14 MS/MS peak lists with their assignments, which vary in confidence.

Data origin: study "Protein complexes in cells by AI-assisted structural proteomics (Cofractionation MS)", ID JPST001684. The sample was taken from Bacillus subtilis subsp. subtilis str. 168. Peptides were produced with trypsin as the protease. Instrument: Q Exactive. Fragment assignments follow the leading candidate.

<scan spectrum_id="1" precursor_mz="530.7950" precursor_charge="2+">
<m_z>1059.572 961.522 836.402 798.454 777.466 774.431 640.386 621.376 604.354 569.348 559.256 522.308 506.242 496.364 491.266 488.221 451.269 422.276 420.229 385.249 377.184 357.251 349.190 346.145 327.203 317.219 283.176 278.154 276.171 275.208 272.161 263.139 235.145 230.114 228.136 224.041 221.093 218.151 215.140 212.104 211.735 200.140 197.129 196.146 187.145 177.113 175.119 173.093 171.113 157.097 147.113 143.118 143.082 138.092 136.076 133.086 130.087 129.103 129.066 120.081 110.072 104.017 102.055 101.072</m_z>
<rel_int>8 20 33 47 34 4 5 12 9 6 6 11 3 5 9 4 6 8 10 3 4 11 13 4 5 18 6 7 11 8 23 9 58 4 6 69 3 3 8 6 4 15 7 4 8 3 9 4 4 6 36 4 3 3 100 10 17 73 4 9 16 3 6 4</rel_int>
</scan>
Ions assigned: 147.11 = y1 +K; 275.21 = y2 +K; 422.28 = y3 +F; 569.35 = y4 +F; 640.39 = y5 +A; 798.45 = y7 +GT; 961.52 = y8 +Y; 263.14 = b2 +VY; 129.10 = y1-18; 130.09 = y1-17; 235.15 = a2; 212.10 = int. GTA-18; 230.11 = int. GTA; 377.18 = int. GTAF; 120.08 = immonium F; 136.08 = immonium Y
Best hit: VYGTAFFKK
Match probability: 99%
Not ruled out: none close
Calculated mass: 1059.5753 Da
Explained intensity: 47%
Stretches of unproven order: G3-T4

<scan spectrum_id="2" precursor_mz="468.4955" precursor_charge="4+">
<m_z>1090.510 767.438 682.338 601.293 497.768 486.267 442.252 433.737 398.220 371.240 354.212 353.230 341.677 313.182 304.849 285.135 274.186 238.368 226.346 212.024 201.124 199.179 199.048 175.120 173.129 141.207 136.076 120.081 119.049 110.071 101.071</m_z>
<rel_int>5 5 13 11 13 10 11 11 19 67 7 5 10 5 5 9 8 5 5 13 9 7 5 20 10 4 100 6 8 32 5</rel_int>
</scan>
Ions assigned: 175.12 = y1 +R; 274.19 = y2 +V; 371.24 = y3 +P; 486.27 = y4 +D; 601.29 = y5 +D; 285.14 = b2 +HF; 398.22 = b3 +L; 682.34 = b5 +FH; 341.68 = b5^2; 433.74 = b7^2 +IA; 497.77 = b8^2 +Q; 353.23 = y3-18; 354.21 = y3-17; 101.07 = immonium Q; 110.07 = immonium H; 120.08 = immonium F; 136.08 = immonium Y
Best hit: HFLFHIAQLYDDPVR
Match probability: 99%
Not ruled out: none close
Calculated mass: 1869.9526 Da
Explained intensity: 78%
Stretches of unproven order: H1-F2, F4-H5, I6-A7, L9-Y10

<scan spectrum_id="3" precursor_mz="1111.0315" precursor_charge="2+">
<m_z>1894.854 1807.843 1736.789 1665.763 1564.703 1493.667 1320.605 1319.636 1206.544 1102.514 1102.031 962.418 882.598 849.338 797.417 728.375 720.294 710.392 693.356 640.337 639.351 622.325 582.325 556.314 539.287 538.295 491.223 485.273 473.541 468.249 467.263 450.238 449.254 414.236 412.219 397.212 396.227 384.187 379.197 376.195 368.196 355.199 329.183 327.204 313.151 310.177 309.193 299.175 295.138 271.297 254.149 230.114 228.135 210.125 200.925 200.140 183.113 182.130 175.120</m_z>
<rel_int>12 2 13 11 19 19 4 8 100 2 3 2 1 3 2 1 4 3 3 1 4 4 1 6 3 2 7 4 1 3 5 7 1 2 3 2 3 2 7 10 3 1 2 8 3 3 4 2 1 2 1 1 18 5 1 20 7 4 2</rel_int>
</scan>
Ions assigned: 175.12 = y1 +R; 376.20 = y3 +SN; 491.22 = y4 +D; 720.29 = y6 +ND; 849.34 = y7 +E; 962.42 = y8 +L; 1206.54 = y10 +PF; 1319.64 = y11 +I; 1493.67 = y12 +C[+71.0371]; 1564.70 = y13 +A; 1665.76 = y14 +T; 1736.79 = y15 +A; 1807.84 = y16 +A; 1894.85 = y17 +S; 228.14 = b2 +QV; 327.20 = b3 +V; 414.24 = b4 +S; 485.27 = b5 +A; 556.31 = b6 +A; 210.13 = b2-18; 309.19 = b3-18; 310.18 = b3-17; 396.23 = b4-18; 397.21 = b4-17; 467.26 = b5-18; 468.25 = b5-17; 538.30 = b6-18; 539.29 = b6-17; 639.35 = b7-18; 640.34 = b7-17; 710.39 = b8-18; 200.14 = a2; 1102.03 = precursor-18^2; 1102.51 = precursor-17^2; 230.11 = int. SAA; 329.18 = int. VSAA
Best hit: QVVSAATAC[+71.0371]IPFLENDDSNR
Match probability: 90%
Not ruled out: none close

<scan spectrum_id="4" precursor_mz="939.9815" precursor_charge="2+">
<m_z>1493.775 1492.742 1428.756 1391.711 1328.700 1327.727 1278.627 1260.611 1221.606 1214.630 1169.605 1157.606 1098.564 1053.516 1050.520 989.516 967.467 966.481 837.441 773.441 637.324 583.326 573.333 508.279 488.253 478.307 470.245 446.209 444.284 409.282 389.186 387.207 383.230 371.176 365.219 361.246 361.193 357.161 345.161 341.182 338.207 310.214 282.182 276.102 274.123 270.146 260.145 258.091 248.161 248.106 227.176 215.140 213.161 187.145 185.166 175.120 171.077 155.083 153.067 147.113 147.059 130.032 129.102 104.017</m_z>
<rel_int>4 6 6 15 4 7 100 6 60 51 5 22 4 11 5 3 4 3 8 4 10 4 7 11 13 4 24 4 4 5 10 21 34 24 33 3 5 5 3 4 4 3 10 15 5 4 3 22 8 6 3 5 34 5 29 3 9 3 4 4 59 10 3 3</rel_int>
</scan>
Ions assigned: 147.11 = y1 +K; 248.16 = y2 +T; 361.25 = y3 +L; 508.28 = y4 +M[+15.9949]; 637.32 = y5 +E; 837.44 = y7 +SI; 966.48 = y8 +E; 1053.52 = y9 +S; 1221.61 = y11 +PA; 1278.63 = y12 +G; 1391.71 = y13 +I; 213.16 = b2 +IV; 387.21 = b3 +C[+71.0371]; 488.25 = b4 +T; 129.10 = y1-18; 444.28 = y4-64; 773.44 = y7-64; 989.52 = y9-64; 1157.61 = y11-64; 1214.63 = y12-64; 1260.61 = y12-18; 1428.76 = y14-64; 470.25 = b4-18; 583.33 = b5-18; 185.17 = a2; 155.08 = int. GP; 187.15 = int. TI-28; 215.14 = int. TI; 248.11 = int. C[+71.0371]T-28; 258.09 = int. C[+71.0371]T-18; 274.12 = int. VC[+71.0371]; 276.10 = int. C[+71.0371]T; 371.18 = int. C[+71.0371]TI-18; 389.19 = int. C[+71.0371]TI; 446.21 = int. C[+71.0371]TIG
Best hit: IVC[+71.0371]TIGPASESIEM[+15.9949]LTK
Match probability: 90%
Not ruled out: none close

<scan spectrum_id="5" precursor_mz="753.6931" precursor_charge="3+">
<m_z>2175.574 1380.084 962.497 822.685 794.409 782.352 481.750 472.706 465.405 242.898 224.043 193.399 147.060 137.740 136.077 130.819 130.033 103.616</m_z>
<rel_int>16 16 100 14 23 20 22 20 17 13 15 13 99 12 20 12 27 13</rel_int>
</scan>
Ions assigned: 794.41 = y7; 962.50 = y9 +PA; 481.75 = y9^2; 136.08 = immonium Y
Best hit: QEFDYVIIDC[+71.0371]PAGIEQGYK
Match probability: 60%
Not ruled out: none close

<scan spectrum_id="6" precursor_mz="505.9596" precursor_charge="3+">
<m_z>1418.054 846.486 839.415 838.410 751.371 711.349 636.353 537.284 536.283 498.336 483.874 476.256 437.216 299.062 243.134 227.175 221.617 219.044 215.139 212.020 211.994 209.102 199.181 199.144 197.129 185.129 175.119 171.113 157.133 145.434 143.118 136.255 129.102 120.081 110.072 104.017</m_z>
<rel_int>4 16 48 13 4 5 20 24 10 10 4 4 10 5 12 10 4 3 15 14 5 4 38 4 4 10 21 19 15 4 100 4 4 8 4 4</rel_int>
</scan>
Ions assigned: 175.12 = y1 +R; 498.34 = y4 +PLL; 846.49 = y7 +PNH; 227.18 = b2 +LL; 636.35 = y11-18^2; 199.18 = a2; 110.07 = immonium H
Best hit: LLELSNPNHPLLR
Match probability: 90%
Not ruled out: none close
Calculated mass: 1514.8569 Da
Explained intensity: 25%
Stretches of unproven order: E3-N6, P7-H9, P10-L12

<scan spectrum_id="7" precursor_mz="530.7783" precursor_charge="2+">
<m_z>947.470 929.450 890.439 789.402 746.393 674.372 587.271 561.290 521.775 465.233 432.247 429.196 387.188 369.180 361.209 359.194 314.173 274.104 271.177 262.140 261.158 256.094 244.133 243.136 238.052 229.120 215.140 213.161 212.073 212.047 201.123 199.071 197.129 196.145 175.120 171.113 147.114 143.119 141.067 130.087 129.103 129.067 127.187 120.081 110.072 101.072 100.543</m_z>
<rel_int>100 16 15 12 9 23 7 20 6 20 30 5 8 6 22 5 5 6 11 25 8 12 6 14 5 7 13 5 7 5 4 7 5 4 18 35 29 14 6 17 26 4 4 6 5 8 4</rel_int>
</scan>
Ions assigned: 147.11 = y1 +K; 262.14 = y2 +D; 361.21 = y3 +V; 432.25 = y4 +A; 561.29 = y5 +E; 674.37 = y6 +I; 789.40 = y7 +D; 890.44 = y8 +T; 947.47 = y9 +G; 171.11 = b2 +IG; 387.19 = b4 +TD; 129.10 = y1-18; 130.09 = y1-17; 244.13 = y2-18; 929.45 = y9-18; 465.23 = y9-18^2; 369.18 = b4-18; 143.12 = a2; 359.19 = a4; 521.78 = precursor-18^2; 201.12 = int. DI-28; 215.14 = int. IE-28; 229.12 = int. DI; 243.14 = int. IE; 256.09 = int. GTD-18; 274.10 = int. GTD; 314.17 = int. IEA; 429.20 = int. DIEA
Best hit: IGTDIEAVDK
Match probability: 99%
Not ruled out: none close
Calculated mass: 1059.5448 Da
Explained intensity: 80%
Stretches of unproven order: none

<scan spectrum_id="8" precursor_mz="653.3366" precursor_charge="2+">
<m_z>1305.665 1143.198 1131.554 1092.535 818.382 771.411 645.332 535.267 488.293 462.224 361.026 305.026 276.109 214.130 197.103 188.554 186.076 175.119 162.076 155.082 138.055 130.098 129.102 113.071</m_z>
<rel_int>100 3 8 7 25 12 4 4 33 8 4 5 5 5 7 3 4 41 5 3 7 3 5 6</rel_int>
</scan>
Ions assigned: 175.12 = y1 +R; 488.29 = y4 +ANK; 771.41 = y7 +PAD; 1092.54 = y10 +GYT; 214.13 = b2 +GR; 535.27 = b5 +GYT; 818.38 = b8 +PAD; 1131.55 = b11 +ANK; 197.10 = b2-17; 1305.67 = precursor
Best hit: GRGYTPADANKR
Match probability: 90%
Not ruled out: none close
Calculated mass: 1304.6585 Da
Explained intensity: 79%
Stretches of unproven order: G1-R2, G3-T5, P6-D8, A9-K11

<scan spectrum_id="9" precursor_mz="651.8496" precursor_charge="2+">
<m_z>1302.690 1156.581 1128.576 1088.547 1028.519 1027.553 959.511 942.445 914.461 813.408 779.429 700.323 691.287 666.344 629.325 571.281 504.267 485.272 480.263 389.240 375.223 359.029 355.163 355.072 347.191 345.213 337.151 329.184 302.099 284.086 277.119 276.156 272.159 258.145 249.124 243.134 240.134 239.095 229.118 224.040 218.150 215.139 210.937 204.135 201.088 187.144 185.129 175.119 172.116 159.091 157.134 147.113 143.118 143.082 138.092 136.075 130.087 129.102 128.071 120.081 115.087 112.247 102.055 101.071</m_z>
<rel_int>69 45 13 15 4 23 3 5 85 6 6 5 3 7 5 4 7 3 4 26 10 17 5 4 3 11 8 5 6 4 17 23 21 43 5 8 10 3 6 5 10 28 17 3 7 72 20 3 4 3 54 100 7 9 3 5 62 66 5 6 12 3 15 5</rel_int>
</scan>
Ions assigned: 147.11 = y1 +K; 276.16 = y2 +E; 389.24 = y3 +L; 504.27 = y4 +D; 959.51 = y8; 480.26 = y8^2; 1088.55 = y9 +E; 215.14 = b2 +TL; 629.33 = b5 +EER; 914.46 = b8 +VAD; 1027.55 = b9 +L; 1156.58 = b10 +E; 129.10 = y1-18; 130.09 = y1-17; 258.15 = y2-18; 187.14 = a2; 1302.69 = precursor; 229.12 = int. DL; 243.13 = int. LE; 102.06 = immonium E
Best hit: TLEERVADLEK
Match probability: 99%
Not ruled out: none close
Calculated mass: 1301.6827 Da
Explained intensity: 66%
Stretches of unproven order: T1-L2, E4-R5, V6-A7

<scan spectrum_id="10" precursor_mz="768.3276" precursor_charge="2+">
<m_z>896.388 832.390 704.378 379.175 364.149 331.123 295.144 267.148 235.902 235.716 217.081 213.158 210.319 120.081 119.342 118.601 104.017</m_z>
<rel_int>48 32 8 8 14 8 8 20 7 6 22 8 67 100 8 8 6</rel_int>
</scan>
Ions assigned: 379.18 = y3 +M[Oxidation]GR; 896.39 = y8; 217.08 = b2 +TD; 364.15 = b3 +F; 832.39 = y8-64; 267.15 = int. FF-28; 295.14 = int. FF; 120.08 = immonium F
Best hit: TDFFEPSAFDM[Oxidation]GR
Match probability: 90%
Not ruled out: none close
Calculated mass: 1534.6398 Da
Explained intensity: 67%
Stretches of unproven order: T1-D2, F4-E5, P6-D10, M11-R13

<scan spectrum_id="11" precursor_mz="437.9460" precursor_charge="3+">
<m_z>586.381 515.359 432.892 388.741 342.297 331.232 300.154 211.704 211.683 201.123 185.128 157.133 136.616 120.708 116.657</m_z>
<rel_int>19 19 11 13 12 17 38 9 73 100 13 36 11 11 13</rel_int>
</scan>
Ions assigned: 331.23 = y3 +LAK; 515.36 = y5 +AL; 586.38 = y6 +A; 300.15 = b3 +DIA; 201.12 = a2; 157.13 = int. IA-28; 185.13 = int. IA
Best hit: DIAILSLAALLAK
Match probability: 90%
Not ruled out: none close
Calculated mass: 1310.8173 Da
Explained intensity: 61%
Stretches of unproven order: D1-A3, I4-L7, A9-L10, L11-K13

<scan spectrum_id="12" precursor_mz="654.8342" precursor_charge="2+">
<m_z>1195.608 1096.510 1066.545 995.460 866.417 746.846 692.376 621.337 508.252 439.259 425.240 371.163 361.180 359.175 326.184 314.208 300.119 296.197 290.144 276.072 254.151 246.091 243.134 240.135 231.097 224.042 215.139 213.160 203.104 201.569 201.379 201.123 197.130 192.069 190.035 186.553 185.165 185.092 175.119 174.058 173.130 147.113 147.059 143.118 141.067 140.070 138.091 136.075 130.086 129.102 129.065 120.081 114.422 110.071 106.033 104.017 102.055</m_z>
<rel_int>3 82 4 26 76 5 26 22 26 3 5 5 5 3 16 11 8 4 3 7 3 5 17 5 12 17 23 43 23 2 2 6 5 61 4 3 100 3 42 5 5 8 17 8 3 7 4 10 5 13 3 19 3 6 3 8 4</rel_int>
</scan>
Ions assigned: 175.12 = y1 +R; 290.14 = y2 +D; 361.18 = y3 +A; 508.25 = y4 +F; 621.34 = y5 +I; 692.38 = y6 +A; 866.42 = y7 +C[+71.0371]; 995.46 = y8 +E; 1096.51 = y9 +T; 213.16 = b2 +LV; 314.21 = b3 +T; 296.20 = b3-18; 425.24 = b4-18; 185.17 = a2; 173.13 = int. VT-28; 201.12 = int. VT; 203.10 = int. TE-28; 231.10 = int. TE; 246.09 = int. C[+71.0371]A; 359.18 = int. C[+71.0371]AI; 102.06 = immonium E; 120.08 = immonium F
Best hit: LVTEC[+71.0371]AIFADR
Match probability: 90%
Not ruled out: none close

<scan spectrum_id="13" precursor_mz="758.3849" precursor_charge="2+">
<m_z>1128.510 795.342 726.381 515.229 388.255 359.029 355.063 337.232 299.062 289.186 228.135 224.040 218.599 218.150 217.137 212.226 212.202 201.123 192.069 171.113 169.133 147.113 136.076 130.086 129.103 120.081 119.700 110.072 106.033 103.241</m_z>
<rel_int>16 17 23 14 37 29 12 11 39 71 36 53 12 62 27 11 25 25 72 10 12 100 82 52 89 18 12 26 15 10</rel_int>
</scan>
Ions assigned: 147.11 = y1 +K; 218.15 = y2 +A; 289.19 = y3 +A; 388.26 = y4 +V; 795.34 = b6; 515.23 = b8^2 +YA; 1128.51 = b9 +V; 129.10 = y1-18; 130.09 = y1-17; 201.12 = y2-17; 726.38 = precursor-64^2; 171.11 = int. AV; 120.08 = immonium F; 136.08 = immonium Y
Best hit: M[Oxidation]DRFTQYAVVAAK
Match probability: 99%
Not ruled out: none close
Calculated mass: 1514.7551 Da
Explained intensity: 61%
Stretches of unproven order: M1-Q6, Y7-A8

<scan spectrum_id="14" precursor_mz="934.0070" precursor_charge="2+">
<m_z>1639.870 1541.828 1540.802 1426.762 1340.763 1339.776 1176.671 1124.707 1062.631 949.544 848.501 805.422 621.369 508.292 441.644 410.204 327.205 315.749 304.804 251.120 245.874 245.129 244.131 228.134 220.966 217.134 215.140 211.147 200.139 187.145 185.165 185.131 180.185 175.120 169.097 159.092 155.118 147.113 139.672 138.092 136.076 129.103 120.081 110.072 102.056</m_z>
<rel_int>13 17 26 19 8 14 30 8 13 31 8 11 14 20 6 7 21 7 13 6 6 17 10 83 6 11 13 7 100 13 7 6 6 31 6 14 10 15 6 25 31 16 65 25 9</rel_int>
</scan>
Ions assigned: 175.12 = y1 +R; 508.29 = y4 +GYL; 621.37 = y5 +L; 848.50 = y7 +NI; 949.54 = y8 +T; 1062.63 = y9 +I; 1176.67 = y10 +N; 1426.76 = y12 +SY; 1540.80 = y13 +N; 1639.87 = y14 +V; 228.13 = b2 +NI; 327.21 = b3 +V; 200.14 = a2; 187.15 = int. IT-28; 215.14 = int. IT; 136.08 = immonium Y
Best hit: NIVNSYNITNILGYLR
Match probability: 99%
Not ruled out: none close
Calculated mass: 1865.9999 Da
Explained intensity: 56%
Stretches of unproven order: N1-I2, S5-Y6, N10-I11, G13-L15